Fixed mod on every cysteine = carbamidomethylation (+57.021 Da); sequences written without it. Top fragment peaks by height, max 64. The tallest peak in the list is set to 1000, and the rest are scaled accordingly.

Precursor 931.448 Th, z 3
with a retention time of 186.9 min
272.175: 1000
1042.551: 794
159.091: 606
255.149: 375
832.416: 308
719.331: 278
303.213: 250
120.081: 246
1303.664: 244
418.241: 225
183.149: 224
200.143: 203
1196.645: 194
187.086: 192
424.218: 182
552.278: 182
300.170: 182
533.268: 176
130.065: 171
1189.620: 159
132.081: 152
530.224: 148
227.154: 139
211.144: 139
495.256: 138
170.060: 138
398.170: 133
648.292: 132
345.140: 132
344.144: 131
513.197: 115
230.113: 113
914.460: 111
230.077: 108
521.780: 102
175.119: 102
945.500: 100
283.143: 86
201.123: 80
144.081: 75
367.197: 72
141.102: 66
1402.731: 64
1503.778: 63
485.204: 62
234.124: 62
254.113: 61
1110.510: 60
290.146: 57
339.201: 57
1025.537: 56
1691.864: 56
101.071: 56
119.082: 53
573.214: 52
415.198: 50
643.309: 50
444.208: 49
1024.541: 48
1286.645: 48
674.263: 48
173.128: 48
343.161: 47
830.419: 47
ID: WIDDINDTQSTTVNFPILADDDRK (99%)
Formula: C121H186N32O44
Calculated mass: 2791.3301 Da
Intensity explained: 66%
Protein match: Redoxin (L490_3308, A0ABR4RAP8)
Protein positions: 81-104
Species: Bordetella bronchiseptica
Order not fixed by the main ion series: W1-I2, N6-Q9, S10-T11, R23-K24
Peak annotations: 303.213 (y2+), 418.241 (y3+), 533.268 (y4+), 648.292 (y5+), 719.331 (y6+), 832.416 (y7+), 945.500 (y8+), 1042.551 (y9+), 521.780 (y9++), 1189.620 (y10+), 1303.664 (y11+), 1402.731 (y12+), 1503.778 (y13+), 1691.864 (y15+), 300.170 (b2+), 415.198 (b3+), 530.224 (b4+), 643.309 (b5+), 1024.541 (y9-H2O+), 1286.645 (y11-NH3+), 272.175 (a2+), 173.128 (int. TV-CO), 183.149 (int. PI-CO), 201.123 (int. TV), 211.144 (int. PI), 230.077 (int. ND), 230.113 (int. TQ), 343.161 (int. DIN), 344.144 (int. IDD), 345.140 (int. DTQ), 444.208 (int. INDT), 101.071 (imm. Q), 120.081 (imm. F), 159.091 (imm. W), 1025.537 (y9-H2O+ iso1)

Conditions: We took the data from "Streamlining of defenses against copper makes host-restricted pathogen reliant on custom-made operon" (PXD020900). In terms of species, the sample is from Bordetella bronchiseptica. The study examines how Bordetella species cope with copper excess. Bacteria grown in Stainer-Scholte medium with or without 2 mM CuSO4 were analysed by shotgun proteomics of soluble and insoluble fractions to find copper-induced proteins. Experimental condition: material: cells; medium: Stainer-Scholte medium. The protease used was trypsin. The measurements were made on Q Exactive.